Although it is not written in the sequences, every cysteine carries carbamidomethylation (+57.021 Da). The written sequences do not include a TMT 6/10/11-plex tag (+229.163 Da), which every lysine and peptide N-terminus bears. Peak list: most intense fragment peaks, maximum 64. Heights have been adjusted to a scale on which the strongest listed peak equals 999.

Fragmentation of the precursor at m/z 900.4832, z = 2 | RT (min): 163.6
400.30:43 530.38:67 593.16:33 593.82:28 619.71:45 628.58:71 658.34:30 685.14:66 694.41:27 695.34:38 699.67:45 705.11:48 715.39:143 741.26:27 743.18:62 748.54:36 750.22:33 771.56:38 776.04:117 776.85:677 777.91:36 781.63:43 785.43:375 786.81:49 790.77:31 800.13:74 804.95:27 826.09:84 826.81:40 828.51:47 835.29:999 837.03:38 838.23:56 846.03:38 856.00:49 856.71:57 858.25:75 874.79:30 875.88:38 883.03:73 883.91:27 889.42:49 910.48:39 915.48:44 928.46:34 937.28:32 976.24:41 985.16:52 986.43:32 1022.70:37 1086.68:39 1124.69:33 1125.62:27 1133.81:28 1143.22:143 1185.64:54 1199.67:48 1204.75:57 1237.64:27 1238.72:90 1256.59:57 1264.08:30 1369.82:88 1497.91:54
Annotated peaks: 400.30 is b2; 694.41 is b4; 781.63 is b5; 1124.69 is b9; 1237.64 is b10; 658.34 is y6-H2O; 1369.82 is a11; 1125.62 is b9 M+1
Putative peptide: VAFFSQSGALCTAVL
ID confidence: 0.75

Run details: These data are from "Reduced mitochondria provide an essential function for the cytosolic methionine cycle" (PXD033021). Species of origin: Paratrimastix pyriformis. The sample: material: cells; tmt channels: differential centrifugation subcellular fractions (LOPIT). Proteins were digested with trypsin. Mass spectrometer: Orbitrap Fusion. Fragmentation method: CID. Fragments were measured at unit resolution, so match them within 0.5 m/z.